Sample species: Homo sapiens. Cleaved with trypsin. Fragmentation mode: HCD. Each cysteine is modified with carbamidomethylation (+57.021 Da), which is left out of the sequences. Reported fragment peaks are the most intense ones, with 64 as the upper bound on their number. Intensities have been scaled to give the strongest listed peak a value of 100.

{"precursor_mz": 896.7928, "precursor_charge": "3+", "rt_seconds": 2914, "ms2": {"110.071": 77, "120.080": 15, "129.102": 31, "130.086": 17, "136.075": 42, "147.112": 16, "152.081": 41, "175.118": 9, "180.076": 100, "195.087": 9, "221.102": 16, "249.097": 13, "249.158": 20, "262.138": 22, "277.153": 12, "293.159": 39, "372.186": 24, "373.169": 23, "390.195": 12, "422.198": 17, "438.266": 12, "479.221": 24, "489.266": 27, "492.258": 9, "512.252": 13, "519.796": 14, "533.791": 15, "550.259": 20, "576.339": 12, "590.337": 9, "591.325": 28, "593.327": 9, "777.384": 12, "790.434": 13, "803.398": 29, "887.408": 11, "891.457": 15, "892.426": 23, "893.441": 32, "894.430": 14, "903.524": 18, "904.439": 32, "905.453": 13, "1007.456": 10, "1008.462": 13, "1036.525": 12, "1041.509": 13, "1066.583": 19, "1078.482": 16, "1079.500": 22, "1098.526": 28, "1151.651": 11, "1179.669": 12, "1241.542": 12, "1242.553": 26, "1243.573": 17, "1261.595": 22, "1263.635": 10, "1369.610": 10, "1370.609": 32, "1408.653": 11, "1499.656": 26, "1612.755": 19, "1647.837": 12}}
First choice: LGKRMGFLYLTFYGHTWQVQDK
Match confidence: very strong, 99%
Monoisotopic mass: 2687.3682 Da; Error: -4.3 ppm; Explained intensity: 50%; Bonds covered: 15 of 21; Protein: Gamma-butyrobetaine dioxygenase (BBOX1, O75936); Species: Homo sapiens
Peaks accounted for: 147.112 y1; 262.138 y2; 390.195 y3; 489.266 y4; 803.398 y6; 904.439 y7; 1041.509 y8; 1098.526 y9; 1261.595 y10; 1408.653 y11; 893.441 y14++; 790.434 b7; 903.524 b8; 1066.583 b9; 533.791 b9++; 1179.669 b10; 590.337 b10++; 1036.525 b17++; 129.102 y1-H2O; 130.086 y1-NH3; 372.186 y3-H2O; 373.169 y3-NH3; 887.408 y7-NH3; 512.252 y8-H2O++; 1243.573 y10-H2O; 195.087 internal GH; 249.158 internal LY-CO; 277.153 internal LY; 110.071 imm H; 120.080 imm F; 136.075 imm Y